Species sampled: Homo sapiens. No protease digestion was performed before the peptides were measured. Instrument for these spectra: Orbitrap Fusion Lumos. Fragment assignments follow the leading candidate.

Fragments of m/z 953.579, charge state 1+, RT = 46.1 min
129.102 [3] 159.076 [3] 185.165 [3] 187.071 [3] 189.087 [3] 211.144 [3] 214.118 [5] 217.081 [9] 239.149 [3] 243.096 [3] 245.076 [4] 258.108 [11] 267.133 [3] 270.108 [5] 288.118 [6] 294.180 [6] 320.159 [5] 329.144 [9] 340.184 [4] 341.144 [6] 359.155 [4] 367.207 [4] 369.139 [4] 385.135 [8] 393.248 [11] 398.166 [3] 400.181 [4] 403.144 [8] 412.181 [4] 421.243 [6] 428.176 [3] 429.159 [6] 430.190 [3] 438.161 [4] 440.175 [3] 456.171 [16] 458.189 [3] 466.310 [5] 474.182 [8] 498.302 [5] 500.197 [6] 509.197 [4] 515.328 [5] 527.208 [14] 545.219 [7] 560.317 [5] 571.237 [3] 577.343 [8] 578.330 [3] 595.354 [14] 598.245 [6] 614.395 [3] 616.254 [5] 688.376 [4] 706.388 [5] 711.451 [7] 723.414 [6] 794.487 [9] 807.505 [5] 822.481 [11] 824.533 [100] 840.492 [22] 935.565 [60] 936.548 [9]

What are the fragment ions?
y4: 515.328
y5 +V: 614.395
y7 +PL: 824.533
b3 +EPL: 340.184
b5 +VR: 595.354
b6 +Q: 723.414
b7 +V: 822.481
y4-NH3: 498.302
y7-NH3: 807.505
b4-H2O: 421.243
b5-H2O: 577.343
b5-NH3: 578.330
b6-NH3: 706.388
a7: 794.487
precursor-H2O: 935.565
precursor-NH3: 936.548
int PL: 211.144
int PLVR: 466.310

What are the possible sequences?
- EPLVRQVL (99%)
Another precursor seems to contribute: SEADAAAATF (1+, m/z 953.42): b2 217.081, y2 267.133, b3 288.118, b4 403.144, b5 474.182, b6 545.219, b7 616.254